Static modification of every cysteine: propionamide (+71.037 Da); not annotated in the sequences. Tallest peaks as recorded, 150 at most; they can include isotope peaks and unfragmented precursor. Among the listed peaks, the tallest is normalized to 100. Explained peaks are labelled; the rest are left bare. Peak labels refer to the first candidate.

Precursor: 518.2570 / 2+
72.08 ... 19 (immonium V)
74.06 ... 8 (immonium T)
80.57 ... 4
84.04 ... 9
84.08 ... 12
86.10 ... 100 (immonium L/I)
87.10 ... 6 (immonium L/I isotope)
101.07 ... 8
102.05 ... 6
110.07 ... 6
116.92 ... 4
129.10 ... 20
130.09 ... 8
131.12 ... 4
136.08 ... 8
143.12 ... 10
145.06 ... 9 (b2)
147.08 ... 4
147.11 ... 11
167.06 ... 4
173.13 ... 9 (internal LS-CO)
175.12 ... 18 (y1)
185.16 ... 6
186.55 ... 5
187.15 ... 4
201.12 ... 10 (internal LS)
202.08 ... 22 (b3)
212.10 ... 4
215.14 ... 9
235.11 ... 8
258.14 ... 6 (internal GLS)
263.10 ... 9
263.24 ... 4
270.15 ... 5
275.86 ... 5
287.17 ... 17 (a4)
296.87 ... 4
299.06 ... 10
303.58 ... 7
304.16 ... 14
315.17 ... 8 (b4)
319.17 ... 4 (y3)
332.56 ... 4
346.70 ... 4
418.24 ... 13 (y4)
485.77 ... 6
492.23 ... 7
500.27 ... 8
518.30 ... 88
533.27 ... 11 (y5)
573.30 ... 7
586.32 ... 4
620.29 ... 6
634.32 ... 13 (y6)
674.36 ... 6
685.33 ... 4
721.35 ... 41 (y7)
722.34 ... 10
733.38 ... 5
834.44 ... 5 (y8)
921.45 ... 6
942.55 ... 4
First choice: SGGLSTDVGSR
Chance of being right: 0.99
PTMs: none
Elemental formula: C40H70N14O18
Calculated mass: 1034.4993 Da
Precursor error: +0.2 ppm
Explained intensity: 46%
Backbone bonds with an ion: 8 of 10
Taxon: Bos taurus

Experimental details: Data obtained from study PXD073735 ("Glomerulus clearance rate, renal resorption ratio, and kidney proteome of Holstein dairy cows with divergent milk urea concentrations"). Species sampled: Bos taurus. Recorded for this sample: strain: German Holstein; material: kidney cortex and medulla; medium: total mixed ration, 15% crude protein. The proteins were cleaved with trypsin. Analysis was carried out on Q Exactive HF.